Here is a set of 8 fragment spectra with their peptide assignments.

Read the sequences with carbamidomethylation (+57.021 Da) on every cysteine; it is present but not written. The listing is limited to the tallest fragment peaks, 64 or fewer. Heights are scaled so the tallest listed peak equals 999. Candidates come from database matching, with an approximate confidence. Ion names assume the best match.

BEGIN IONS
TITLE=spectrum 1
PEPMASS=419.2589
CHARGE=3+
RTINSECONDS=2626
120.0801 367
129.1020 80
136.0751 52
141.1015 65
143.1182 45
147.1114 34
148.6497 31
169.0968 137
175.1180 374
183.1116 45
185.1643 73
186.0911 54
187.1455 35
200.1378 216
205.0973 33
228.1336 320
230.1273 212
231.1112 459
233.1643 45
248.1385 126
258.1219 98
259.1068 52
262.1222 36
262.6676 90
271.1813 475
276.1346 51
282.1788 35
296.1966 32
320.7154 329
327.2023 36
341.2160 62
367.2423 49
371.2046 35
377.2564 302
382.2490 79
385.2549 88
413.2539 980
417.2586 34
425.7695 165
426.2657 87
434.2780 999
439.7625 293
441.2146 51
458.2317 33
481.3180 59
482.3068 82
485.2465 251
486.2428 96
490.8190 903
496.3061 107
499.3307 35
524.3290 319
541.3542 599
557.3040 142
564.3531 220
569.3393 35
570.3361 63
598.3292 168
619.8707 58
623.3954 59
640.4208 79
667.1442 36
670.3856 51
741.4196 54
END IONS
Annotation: 175.1180 y1 | 541.3542 y4 | 271.1813 y4++ | 640.4208 y5 | 320.7154 y5++ | 377.2564 y6++ | 434.2780 y7++ | 490.8190 y8++ | 564.3531 y9++ | 276.1346 b2 | 524.3290 y4-NH3 | 262.6676 y4-NH3++ | 623.3954 y5-NH3 | 482.3068 y8-NH3++ | 258.1219 b2-H2O | 259.1068 b2-NH3 | 371.2046 b3-H2O | 485.2465 b4-H2O | 598.3292 b5-H2O | 248.1385 a2 | 413.2539 precursor-H2O+++ | 200.1378 int LN-CO | 228.1336 int LN | 327.2023 int NIV | 341.2160 int LNI | 367.2423 int PLR | 120.0801 immonium F
Best hit: QFLNIVPLRR
Conf.: 99%

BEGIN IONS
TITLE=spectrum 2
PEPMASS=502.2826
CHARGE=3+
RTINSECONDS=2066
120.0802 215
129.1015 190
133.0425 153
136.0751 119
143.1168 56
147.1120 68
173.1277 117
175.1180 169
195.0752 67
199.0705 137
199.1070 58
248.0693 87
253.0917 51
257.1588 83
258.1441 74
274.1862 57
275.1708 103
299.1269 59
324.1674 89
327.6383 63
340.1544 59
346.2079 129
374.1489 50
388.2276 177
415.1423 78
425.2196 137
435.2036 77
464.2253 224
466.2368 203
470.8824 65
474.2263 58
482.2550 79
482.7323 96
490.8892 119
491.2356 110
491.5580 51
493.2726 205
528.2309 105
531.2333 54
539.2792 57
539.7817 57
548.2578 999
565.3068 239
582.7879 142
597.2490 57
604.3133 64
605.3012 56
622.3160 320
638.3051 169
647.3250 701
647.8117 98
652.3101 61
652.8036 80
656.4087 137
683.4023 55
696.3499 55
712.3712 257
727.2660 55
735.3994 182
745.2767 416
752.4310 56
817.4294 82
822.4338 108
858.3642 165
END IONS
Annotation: 147.1120 y1 | 275.1708 y2 | 346.2079 y3 | 493.2726 y4 | 622.3160 y5 | 735.3994 y6 | 822.4338 y7 | 683.4023 b6 | 129.1015 y1-H2O | 257.1588 y2-H2O | 258.1441 y2-NH3 | 604.3133 y5-H2O | 605.3012 y5-NH3 | 752.4310 b7-H2O | 120.0802 immonium F
Best hit: IKELQASIEFAQK
Conf.: 99%

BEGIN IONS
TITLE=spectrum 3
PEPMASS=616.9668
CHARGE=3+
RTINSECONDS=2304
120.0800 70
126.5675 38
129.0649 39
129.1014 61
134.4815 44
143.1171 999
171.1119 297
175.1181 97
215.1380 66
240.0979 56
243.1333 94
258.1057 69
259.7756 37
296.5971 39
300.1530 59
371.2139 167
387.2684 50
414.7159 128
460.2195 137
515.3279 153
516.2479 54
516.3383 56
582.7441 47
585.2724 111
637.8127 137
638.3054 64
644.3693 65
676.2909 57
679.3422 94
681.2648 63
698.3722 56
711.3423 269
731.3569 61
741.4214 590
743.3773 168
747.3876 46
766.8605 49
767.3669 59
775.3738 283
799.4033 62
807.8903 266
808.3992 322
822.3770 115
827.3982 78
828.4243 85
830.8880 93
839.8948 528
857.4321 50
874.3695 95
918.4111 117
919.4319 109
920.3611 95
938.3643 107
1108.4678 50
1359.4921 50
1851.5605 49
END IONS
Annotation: 175.1181 y1 | 387.2684 y3 | 515.3279 y4 | 644.3693 y5 | 741.4214 y6 | 371.2139 y6++ | 637.8127 y10++ | 711.3423 y11++ | 775.3738 y12++ | 839.8948 y13++ | 171.1119 b2 | 300.1530 b3 | 1108.4678 b9 | 679.3422 y11-CH4SO++ | 743.3773 y12-CH4SO++ | 766.8605 y12-NH3++ | 807.8903 y13-CH4SO++ | 830.8880 y13-H2O++ | 143.1171 a2 | 215.1380 int LE-CO | 240.0979 int EQ-H2O | 243.1333 int LE | 258.1057 int EQ | 120.0800 immonium F | 767.3669 y12-NH3++ isotope | 808.3992 y13-CH4SO++ isotope
Best hit: GLEQFRDM[+15.9949]DPEQVLR
Conf.: 99%

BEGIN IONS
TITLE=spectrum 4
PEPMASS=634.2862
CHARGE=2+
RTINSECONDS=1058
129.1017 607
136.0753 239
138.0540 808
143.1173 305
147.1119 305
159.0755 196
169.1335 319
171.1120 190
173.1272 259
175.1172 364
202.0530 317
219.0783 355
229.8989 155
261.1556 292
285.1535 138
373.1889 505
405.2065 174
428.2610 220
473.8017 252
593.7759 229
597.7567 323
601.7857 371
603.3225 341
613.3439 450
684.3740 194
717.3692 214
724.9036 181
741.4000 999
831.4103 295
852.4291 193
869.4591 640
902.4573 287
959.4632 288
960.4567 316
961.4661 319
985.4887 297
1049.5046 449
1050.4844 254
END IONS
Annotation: 147.1119 y1 | 261.1556 y2 | 717.3692 y6 | 831.4103 y7 | 902.4573 y8 | 1049.5046 y9 | 219.0783 b2 | 129.1017 y1-H2O | 985.4887 y9-CH4SO
Best hit: AM[+15.9949]M[+15.9949]ANVDELNK
Conf.: 99%

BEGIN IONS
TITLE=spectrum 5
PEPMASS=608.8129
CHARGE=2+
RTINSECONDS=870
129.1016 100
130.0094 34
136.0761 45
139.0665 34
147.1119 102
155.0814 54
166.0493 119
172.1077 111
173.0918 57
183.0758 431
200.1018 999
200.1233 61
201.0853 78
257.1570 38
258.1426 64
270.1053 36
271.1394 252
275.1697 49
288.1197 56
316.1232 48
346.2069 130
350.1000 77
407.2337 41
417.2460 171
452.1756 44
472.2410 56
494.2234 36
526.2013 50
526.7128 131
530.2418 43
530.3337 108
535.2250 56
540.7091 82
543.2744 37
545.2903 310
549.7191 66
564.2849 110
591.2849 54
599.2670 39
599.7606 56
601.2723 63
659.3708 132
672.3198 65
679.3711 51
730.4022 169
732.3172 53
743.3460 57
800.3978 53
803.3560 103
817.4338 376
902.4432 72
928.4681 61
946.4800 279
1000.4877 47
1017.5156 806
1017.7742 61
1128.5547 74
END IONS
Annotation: 147.1119 y1 | 275.1697 y2 | 346.2069 y3 | 417.2460 y4 | 530.3337 y5 | 659.3708 y6 | 730.4022 y7 | 817.4338 y8 | 946.4800 y9 | 1017.5156 y10 | 200.1018 b2 | 271.1394 b3 | 129.1016 y1-H2O | 258.1426 y2-NH3 | 928.4681 y9-H2O | 1000.4877 y10-NH3 | 1128.5547 y11-NH3 | 564.2849 y11-H2O++ | 183.0758 b2-NH3 | 172.1077 a2 | 173.0918 int AE-CO | 201.0853 int AE | 270.1053 int AES-H2O | 288.1197 int AES
Best hit: AQAESAELAAQK
Conf.: 99%

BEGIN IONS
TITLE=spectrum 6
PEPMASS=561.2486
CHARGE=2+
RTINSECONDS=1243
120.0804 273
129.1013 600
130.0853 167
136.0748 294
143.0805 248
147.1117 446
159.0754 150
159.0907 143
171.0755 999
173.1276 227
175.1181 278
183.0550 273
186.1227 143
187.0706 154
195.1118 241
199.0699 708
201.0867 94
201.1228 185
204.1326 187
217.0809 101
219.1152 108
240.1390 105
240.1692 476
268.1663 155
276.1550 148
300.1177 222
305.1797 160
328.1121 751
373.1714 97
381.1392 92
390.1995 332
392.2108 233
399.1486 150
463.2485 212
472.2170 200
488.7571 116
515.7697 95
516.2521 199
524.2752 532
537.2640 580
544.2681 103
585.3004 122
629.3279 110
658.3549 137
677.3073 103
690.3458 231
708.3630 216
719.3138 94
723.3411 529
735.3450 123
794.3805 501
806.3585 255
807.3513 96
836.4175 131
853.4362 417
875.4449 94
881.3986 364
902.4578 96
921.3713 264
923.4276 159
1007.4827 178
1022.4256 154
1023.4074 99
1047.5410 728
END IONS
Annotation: 175.1181 y1 | 719.3138 y5 | 806.3585 y6 | 921.3713 y7 | 1022.4256 y8 | 201.1228 b2 | 173.1276 a2 | 136.0748 immonium Y
Best hit: VTDSSYMYR
Conf.: 90%

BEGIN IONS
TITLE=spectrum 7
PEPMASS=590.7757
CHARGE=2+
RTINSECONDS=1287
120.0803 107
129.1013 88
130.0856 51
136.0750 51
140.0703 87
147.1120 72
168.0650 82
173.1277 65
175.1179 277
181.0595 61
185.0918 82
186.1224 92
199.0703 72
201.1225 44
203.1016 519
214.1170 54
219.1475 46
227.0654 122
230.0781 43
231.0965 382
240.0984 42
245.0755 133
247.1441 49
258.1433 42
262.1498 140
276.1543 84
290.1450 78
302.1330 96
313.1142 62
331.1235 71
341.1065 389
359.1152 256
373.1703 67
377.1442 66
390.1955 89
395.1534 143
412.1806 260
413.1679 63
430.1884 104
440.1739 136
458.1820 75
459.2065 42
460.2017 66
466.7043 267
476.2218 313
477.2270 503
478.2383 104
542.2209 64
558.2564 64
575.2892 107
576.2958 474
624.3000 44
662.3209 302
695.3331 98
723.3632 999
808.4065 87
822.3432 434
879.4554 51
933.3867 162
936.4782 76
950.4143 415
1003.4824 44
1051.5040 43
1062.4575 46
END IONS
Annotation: 147.1120 y1 | 276.1543 y2 | 390.1955 y3 | 477.2270 y4 | 576.2958 y5 | 723.3632 y6 | 936.4782 y8 | 1051.5040 y9 | 245.0755 b2 | 359.1152 b3 | 458.1820 b4 | 129.1013 y1-H2O | 130.0856 y1-NH3 | 258.1433 y2-H2O | 373.1703 y3-NH3 | 460.2017 y4-NH3 | 227.0654 b2-H2O | 341.1065 b3-H2O | 440.1739 b4-H2O | 331.1235 a3 | 430.1884 a4 | 120.0803 immonium F
Best hit: EDNVFVSNEK
Conf.: 99%

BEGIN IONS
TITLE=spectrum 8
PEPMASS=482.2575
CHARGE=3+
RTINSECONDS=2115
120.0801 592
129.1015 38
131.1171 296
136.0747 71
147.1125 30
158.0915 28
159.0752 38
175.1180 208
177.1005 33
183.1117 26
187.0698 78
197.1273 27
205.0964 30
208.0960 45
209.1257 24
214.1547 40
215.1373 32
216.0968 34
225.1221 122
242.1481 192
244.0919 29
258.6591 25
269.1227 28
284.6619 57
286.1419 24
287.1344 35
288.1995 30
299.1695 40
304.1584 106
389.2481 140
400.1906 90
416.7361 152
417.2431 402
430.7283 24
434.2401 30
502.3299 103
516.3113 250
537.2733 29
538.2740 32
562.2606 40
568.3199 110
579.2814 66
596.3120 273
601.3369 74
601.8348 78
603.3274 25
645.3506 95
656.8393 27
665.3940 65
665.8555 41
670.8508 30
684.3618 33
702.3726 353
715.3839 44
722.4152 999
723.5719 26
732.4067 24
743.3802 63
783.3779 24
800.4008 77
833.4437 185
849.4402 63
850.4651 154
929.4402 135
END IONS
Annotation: 175.1180 y1 | 304.1584 y2 | 417.2431 y3 | 209.1257 y3++ | 516.3113 y4 | 258.6591 y4++ | 645.3506 y5 | 702.3726 y6 | 849.4402 y7 | 601.3369 y10++ | 665.8555 y11++ | 244.0919 b2 | 400.1906 b3 | 596.3120 b5 | 743.3802 b6 | 800.4008 b7 | 929.4402 b8 | 158.0915 y1-NH3 | 287.1344 y2-NH3 | 684.3618 y6-H2O | 579.2814 b5-NH3 | 783.3779 b7-NH3 | 216.0968 a2 | 568.3199 a5 | 715.3839 a6 | 159.0752 int GE-CO | 177.1005 int FG-CO | 187.0698 int GE | 197.1273 int PV | 205.0964 int FG | 120.0801 immonium F | 601.8348 y10++ isotope
Best hit: NERPVFGEVLER
Conf.: 99%

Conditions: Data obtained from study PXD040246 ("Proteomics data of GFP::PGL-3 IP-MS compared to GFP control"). The sample analysed here came from Caenorhabditis elegans. Sample details: material: embryos; treatment: heat stress (26 °C); extract: GFP-Trap immunoprecipitation. The peptides result from digestion with trypsin. Instrument used: Orbitrap Exploris 480. Fragmentation used: HCD.